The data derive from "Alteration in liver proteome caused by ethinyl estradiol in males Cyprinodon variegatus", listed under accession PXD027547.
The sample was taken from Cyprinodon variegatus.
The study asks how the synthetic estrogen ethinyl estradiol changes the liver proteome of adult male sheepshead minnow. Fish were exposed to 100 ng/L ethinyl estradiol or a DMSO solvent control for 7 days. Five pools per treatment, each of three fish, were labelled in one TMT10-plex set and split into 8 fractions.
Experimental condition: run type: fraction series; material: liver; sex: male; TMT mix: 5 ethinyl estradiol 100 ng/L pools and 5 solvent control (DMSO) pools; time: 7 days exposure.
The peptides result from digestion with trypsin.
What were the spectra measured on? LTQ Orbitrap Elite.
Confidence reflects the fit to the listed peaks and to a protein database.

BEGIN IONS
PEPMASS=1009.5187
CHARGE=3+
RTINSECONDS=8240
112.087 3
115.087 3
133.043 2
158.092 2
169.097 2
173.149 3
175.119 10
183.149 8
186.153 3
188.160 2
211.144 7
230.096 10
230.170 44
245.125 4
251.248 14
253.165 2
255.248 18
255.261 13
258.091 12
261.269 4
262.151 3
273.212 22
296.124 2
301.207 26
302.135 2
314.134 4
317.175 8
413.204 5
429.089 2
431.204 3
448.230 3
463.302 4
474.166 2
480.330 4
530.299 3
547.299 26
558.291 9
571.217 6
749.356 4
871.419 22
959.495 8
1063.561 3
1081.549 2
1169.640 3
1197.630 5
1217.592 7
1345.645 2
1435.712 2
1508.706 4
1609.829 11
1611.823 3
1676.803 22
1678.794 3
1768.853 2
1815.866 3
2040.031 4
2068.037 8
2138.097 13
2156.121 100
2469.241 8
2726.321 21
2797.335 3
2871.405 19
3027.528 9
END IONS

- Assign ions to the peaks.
  m/z 2156.121: y19
m/z 230.170: whole tag
m/z 301.207: b1
m/z 547.299: y4
m/z 273.212: a1
m/z 1676.803: y15
m/z 871.419: b6
m/z 2726.321: y24
m/z 2138.097: y19-H2O
m/z 258.091: PC[Carbamidomethyl] internal
m/z 230.096: PC[Carbamidomethyl]-CO internal
m/z 175.119: y1
m/z 558.291: b3
m/z 183.149: PI-CO internal
m/z 2469.241: y22
m/z 959.495: y8
m/z 2068.037: b17
m/z 1217.592: y11
m/z 211.144: PI internal
m/z 571.217: PC[Carbamidomethyl]PTD internal
m/z 413.204: PISD internal
m/z 314.134: PTD internal
m/z 1508.706: y13
m/z 749.356: y6
m/z 245.125: y2-NH3
m/z 480.330: PILR internal
m/z 448.230: y3
m/z 1815.866: y16-NH3
m/z 530.299: a3
m/z 262.151: y2
m/z 112.087: imm R-NH3
m/z 431.204: y3-NH3
m/z 169.097: PA internal
m/z 133.043: imm C(cam)
m/z 296.124: PTD-H2O internal
m/z 158.092: y1-NH3
m/z 1081.549: b8
m/z 302.135: SDV internal
m/z 1345.645: y12
m/z 474.166: C[Carbamidomethyl]PTD internal

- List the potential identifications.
  [TMT6plex]-APC[Carbamidomethyl]PTDPILRPAYQGSNPISDVWSR, 99%

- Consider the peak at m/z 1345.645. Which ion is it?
  m/z 1345.645, ion y12, the last 12 residues (QGSNPISDVWSR), charge 1+.

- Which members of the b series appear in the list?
  b1, b3, b6, b8 and b17.